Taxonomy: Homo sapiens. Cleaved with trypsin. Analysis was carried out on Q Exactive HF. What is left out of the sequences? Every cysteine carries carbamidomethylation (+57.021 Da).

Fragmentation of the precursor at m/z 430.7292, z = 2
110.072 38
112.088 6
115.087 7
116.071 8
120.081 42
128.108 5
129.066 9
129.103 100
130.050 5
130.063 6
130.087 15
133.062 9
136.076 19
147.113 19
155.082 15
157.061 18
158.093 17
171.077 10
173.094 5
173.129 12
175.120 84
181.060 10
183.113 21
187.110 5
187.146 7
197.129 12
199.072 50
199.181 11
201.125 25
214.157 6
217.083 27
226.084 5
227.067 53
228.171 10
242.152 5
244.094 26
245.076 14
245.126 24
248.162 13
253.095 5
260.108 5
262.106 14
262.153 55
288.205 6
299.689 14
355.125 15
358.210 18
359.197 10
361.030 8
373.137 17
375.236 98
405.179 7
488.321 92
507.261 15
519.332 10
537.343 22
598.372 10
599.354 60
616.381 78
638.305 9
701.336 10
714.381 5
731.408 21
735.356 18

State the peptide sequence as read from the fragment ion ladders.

The precursor, m/z 430.7292 with charge state 2+, has neutral mass 859.444 Da.

y fragments, read from the C-terminus, starting with one water and one proton (19.018):
y1 175.120: +156.102 = R
y2 262.153: +87.033 = S
y3 375.236: +113.083 = L/I
y4 488.321: +113.085 = L/I
y5 616.381: +128.060 = Q
y6 731.408: +115.027 = D
MH+ minus the last y ion: 129.04 = tentatively E

Beginning at a proton (1.007), read the b ions from the N-terminus:
b1 130.050: +129.043 = tentatively E
b2 245.076: +115.026 = D
b3 373.137: +128.061 = Q

Partial sequence: [129.043]DQLLSR. Leu and Ile weigh the same, so both are written L.

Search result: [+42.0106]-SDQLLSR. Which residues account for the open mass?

Gap 129.043 -> [+42.0106]-S (129.043)
The whole peptide comes to 859.440 Da, against 859.444 measured.

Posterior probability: 0.90
Peaks accounted for: 375.236 y3, 488.321 y4, 175.120 y1, 616.381 y5, 599.354 y5-NH3, 262.153 y2, 227.067 b2-H2O, 217.083 a2, 244.094 int(DQ), 201.125 int(LS), 245.126 y2-NH3, 731.408 y6, 183.113 int(LS-H2O), 358.210 y3-NH3, 158.093 y1-NH3, 373.137 b3, 355.125 b3-H2O, 299.689 y5-H2O++, 245.076 b2, 173.129 int(LS-CO), 598.372 y5-H2O, 112.088 R-NH3 immonium, 214.157 int(QL-CO), 130.050 b1, 242.152 int(QL), 714.381 y6-NH3